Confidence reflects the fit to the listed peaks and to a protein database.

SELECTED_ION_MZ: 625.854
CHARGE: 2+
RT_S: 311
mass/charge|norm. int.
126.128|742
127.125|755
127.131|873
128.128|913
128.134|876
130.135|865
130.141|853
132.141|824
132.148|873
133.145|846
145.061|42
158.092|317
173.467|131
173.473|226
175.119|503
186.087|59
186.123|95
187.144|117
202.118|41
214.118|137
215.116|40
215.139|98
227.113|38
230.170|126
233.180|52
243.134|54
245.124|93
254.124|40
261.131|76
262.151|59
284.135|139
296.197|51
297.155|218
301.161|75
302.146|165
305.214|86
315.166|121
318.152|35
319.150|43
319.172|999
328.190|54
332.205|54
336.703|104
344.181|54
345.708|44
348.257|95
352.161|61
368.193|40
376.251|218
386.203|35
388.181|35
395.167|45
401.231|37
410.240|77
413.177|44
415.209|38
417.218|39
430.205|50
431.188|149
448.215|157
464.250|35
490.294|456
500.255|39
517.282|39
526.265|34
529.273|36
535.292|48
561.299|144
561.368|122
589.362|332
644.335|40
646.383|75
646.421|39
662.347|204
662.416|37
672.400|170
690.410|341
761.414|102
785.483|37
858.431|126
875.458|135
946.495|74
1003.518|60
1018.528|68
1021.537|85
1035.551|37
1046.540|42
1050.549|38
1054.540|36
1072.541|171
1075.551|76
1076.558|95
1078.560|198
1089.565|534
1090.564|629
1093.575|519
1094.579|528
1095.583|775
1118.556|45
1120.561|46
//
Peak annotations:
175.12	y1+ +R
262.15	y2+ +S
319.17	y3+ +G
448.22	y4+ +E
561.30	y5+ +I
662.35	y6+ +T
761.41	y7+ +V
875.46	y8+ +N
376.25	b1+ +(+304.21)-A
490.29	b2+ +N
589.36	b3+ +V
690.41	b4+ +T
158.09	y1-NH3+
245.12	y2-NH3+
301.16	y3-H2O+
302.15	y3-NH3+
430.21	y4-H2O+
431.19	y4-NH3+
644.34	y6-H2O+
858.43	y8-NH3+
672.40	b4-H2O+
785.48	b5-H2O+
348.26	a1+
561.37	a3+
662.42	a4+
297.16	NVT-H2O internal
315.17	NVT internal
344.18	TIE internal
305.21	tag ion
Sequences that fit:
#1 (+304.21)-ANVTIEGSR - almost certain
Modified residues: an iTRAQ 8-plex tag on the N-terminus | Backbone bonds with an ion: 8 of 8 | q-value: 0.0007 | Measured neutral mass: 1249.693 Da | Order not shown by the fragments: none

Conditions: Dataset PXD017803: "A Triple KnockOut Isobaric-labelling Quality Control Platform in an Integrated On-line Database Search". Taxon: Saccharomyces cerevisiae. Protease for the digest: trypsin. The method of fragmentation was HCD.